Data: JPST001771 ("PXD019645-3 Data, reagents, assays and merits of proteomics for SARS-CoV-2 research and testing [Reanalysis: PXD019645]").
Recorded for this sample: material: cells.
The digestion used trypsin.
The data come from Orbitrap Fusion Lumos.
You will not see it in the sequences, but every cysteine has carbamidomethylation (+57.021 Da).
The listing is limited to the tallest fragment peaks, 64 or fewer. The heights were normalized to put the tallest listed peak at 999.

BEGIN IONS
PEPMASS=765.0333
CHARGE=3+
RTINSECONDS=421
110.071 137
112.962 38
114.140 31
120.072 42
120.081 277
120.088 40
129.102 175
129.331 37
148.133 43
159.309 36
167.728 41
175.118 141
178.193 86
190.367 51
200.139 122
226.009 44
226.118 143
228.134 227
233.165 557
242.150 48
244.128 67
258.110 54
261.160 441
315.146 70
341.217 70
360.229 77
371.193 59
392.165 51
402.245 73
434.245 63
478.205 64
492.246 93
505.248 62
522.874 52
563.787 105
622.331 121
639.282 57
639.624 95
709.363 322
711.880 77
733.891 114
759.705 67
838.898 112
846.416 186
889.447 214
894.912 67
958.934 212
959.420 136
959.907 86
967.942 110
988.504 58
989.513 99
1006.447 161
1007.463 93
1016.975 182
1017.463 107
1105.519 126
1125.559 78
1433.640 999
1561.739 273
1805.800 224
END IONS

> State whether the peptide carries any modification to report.
No modification to report.

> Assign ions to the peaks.
imm H (110.071), imm F (120.081), y1 (175.118), internal-VQ-CO (200.139), internal-VQ (228.134), a2 (233.165), internal-DK (244.128), internal-QE (258.110), b2 (261.160), internal-LVQ (341.217), b3 (360.229), y4 (402.245), y6 (622.331), y7 (709.363), y15^2 (838.898), y8 (846.416), y17-NH3^2 (958.934), y9 (1006.447), y18^2 (1016.975), y10 (1105.519), y13 (1433.640), y14 (1561.739), y16 (1805.800)

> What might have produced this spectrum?
FLVQEDKPACVCHSGYVGAR
ID confidence: 0.99

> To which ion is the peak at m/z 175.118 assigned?
m/z 175.118 is assigned as y1, that is, the last residue (R), charge 1+.

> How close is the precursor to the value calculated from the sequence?
Computed m/z 765.0333, giving 0.0 ppm error.

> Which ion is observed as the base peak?
m/z 1433.640 is y13: the last 13 residues (PACVCHSGYVGAR), charge 1+.

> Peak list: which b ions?
b2 and b3.